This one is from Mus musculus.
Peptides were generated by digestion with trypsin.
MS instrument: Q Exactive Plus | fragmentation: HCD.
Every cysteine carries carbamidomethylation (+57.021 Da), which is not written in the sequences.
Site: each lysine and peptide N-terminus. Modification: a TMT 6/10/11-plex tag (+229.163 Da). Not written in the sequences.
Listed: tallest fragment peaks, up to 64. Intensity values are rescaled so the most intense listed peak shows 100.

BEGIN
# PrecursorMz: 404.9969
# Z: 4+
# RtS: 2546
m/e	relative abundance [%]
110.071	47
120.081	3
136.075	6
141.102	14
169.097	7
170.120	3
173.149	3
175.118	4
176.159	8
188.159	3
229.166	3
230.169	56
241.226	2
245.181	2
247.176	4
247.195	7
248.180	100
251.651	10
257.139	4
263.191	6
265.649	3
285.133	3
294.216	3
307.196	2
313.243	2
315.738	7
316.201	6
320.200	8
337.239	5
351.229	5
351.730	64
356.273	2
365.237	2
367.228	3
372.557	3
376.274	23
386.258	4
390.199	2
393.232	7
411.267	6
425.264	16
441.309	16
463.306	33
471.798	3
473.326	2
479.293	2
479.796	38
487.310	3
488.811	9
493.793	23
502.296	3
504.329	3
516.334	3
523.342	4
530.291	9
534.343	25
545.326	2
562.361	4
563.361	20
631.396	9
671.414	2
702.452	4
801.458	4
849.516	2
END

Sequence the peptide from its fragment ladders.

The 4+ precursor at m/z 404.9969 corresponds to a neutral mass of 1615.958 Da.

y series, read from the C-terminus, starting from water plus a proton (19.018):
y1 376.274: +357.256 = K(+229.16)
y2 463.306: +87.032 = S
y3 534.343: +71.037 = A
y4 631.396: +97.053 = P
How far from the last y ion to MH+? 985.57 = a stretch that the mass alone does not identify

b series read N-terminus first; origin at a proton (1.007):
b2 702.452: +701.445 = perhaps D + K(+229.16), after taking off the terminal +229.16 (order unknown)
b3 849.516: +147.064 = F

Given the precursor mass, the b ion at 849.516 and the y ion at 631.396 break bonds that are 137.06 apart: H

These singly charged ions give only part of the sequence: {701.445}FHPASK.

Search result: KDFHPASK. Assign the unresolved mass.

701.445 Da is [TMT6plex]-K[TMT6plex]D, whose residues add up to 701.448.
Peptide mass: 1615.965 Da (calculated).

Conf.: 99%
Fragment ions:
m/z 376.27: y1
m/z 463.31: y2
m/z 534.34: y3
m/z 631.40: y4
m/z 316.20: y4^2+
m/z 294.22: b1^2+
m/z 702.45: b2
m/z 351.73: b2^2+
m/z 849.52: b3
m/z 425.26: b3^2+
m/z 493.79: b4^2+
m/z 516.33: y3-H2O
m/z 307.20: y4-H2O^2+
m/z 110.07: Imm-H
m/z 120.08: Imm-F
m/z 230.17: tag ion